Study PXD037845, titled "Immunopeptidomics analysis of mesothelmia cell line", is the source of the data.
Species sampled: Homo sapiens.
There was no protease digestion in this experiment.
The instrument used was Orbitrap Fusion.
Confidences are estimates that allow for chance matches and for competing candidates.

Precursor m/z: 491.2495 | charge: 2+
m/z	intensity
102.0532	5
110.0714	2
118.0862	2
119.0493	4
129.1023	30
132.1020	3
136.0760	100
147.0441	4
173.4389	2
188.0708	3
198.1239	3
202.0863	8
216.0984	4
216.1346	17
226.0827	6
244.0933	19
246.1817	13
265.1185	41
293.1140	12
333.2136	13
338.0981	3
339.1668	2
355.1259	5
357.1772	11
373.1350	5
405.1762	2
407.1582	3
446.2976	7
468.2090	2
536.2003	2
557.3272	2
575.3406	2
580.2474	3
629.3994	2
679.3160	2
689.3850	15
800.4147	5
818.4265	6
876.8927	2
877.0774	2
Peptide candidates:
#1 YENELSKV - 99%
PTMs: none; Calculated mass: 980.4815 Da; Precursor mass error: +3.0 ppm; Explained intensity: 79%; Backbone bonds with an ion: 7 of 7; Residues whose order the peaks leave open: none
Peaks accounted for: [(118.0862, "y1"), (246.1817, "y2"), (333.2136, "y3"), (446.2976, "y4"), (575.3406, "y5"), (689.3850, "y6"), (818.4265, "y7"), (293.1140, "b2"), (407.1582, "b3"), (536.2003, "b4"), (557.3272, "y5-H2O"), (800.4147, "y7-H2O"), (265.1185, "a2"), (198.1239, "int. SK-H2O"), (216.0984, "int. EN-CO"), (216.1346, "int. SK"), (226.0827, "int. EN-H2O"), (244.0933, "int. EN"), (339.1668, "int. NEL-H2O"), (355.1259, "int. ENE-H2O"), (357.1772, "int. NEL"), (373.1350, "int. ENE"), (136.0760, "imm. Y")]